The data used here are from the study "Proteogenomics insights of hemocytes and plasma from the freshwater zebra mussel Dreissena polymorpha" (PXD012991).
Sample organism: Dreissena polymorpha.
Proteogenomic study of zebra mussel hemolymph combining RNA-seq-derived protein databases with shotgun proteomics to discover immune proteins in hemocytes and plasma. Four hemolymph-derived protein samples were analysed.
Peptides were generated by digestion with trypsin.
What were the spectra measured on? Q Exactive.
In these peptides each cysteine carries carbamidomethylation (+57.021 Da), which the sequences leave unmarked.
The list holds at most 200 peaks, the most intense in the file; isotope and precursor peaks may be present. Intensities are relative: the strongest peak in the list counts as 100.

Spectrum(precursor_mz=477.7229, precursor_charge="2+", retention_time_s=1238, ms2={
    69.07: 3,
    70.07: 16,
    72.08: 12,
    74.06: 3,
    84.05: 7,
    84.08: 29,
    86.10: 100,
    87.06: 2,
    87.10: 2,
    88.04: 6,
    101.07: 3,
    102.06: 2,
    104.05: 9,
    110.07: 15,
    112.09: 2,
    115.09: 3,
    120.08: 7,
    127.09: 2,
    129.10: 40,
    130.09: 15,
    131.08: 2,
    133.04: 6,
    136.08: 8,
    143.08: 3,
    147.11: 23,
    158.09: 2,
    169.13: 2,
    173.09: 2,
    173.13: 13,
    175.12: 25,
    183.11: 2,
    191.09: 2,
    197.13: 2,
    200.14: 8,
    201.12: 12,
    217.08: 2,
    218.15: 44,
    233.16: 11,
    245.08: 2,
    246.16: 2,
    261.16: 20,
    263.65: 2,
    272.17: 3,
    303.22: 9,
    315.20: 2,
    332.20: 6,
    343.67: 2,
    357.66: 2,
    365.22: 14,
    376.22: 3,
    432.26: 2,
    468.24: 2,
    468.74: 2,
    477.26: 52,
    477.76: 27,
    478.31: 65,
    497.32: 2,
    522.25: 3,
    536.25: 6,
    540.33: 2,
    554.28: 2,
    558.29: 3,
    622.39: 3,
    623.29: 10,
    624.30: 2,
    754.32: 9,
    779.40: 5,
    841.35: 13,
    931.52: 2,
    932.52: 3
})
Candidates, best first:
1. ISMSCTQK, probability 0.99
PTMs: only the fixed ones
Elemental formula: C37H67N11O14S2
Theoretical neutral mass: 953.4310 Da
Precursor mass error: +0.2 ppm
Share of listed intensity explained: 42%
Annotation: 86.10 immonium L/I, 129.10 y1-H2O, 84.08 immonium K-NH3, 147.11 y1, 130.09 y1-NH3, 841.35 y7, 173.13 a2, 201.12 b2, 623.29 y5, 754.32 y6, 104.05 immonium M, 84.05 immonium Q-NH3, 133.04 immonium C(cam), 536.25 y4, 74.06 immonium T, 101.07 immonium Q, 376.22 y3, 183.11 b2-H2O, 87.10 immonium L/I isotope